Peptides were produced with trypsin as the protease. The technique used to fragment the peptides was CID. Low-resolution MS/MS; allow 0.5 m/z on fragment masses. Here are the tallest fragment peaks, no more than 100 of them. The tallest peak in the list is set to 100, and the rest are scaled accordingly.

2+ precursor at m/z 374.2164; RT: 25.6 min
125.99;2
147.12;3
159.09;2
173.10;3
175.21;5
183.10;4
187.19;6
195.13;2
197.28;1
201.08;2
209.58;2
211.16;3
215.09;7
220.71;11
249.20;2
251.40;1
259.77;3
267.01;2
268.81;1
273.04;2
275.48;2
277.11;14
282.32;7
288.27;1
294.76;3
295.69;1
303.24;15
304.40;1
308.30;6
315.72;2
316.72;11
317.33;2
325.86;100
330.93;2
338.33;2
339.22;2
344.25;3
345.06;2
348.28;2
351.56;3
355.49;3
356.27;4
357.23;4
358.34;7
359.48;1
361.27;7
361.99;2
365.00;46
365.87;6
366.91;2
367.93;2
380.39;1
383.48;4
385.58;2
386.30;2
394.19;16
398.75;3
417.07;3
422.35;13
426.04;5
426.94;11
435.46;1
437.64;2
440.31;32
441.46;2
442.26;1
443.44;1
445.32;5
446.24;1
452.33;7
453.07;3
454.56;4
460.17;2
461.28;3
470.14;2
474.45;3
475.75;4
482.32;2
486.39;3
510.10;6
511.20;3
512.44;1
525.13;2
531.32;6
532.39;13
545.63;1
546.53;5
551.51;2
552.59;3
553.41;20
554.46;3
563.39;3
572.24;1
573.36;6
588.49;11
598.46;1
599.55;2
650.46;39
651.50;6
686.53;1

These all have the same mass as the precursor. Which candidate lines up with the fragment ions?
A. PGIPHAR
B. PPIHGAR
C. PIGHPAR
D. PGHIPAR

Candidate B, PPIHGAR. Matched b and y ions stand at 7 for A, 13 for B, 7 for C and 5 for D.

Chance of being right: 0.98
Peak identities: 175.21 (y1), 303.24 (y3), 440.31 (y4), 220.71 (y4 2+), 553.41 (y5), 277.11 (y5 2+), 650.46 (y6), 325.86 (y6 2+), 195.13 (b2), 308.30 (b3), 445.32 (b4), 573.36 (b6), 365.00 (p-H2O 2+), 441.46 (y4 iso1), 446.24 (b4 iso1), 554.46 (y5 iso1), 651.50 (y6 iso1)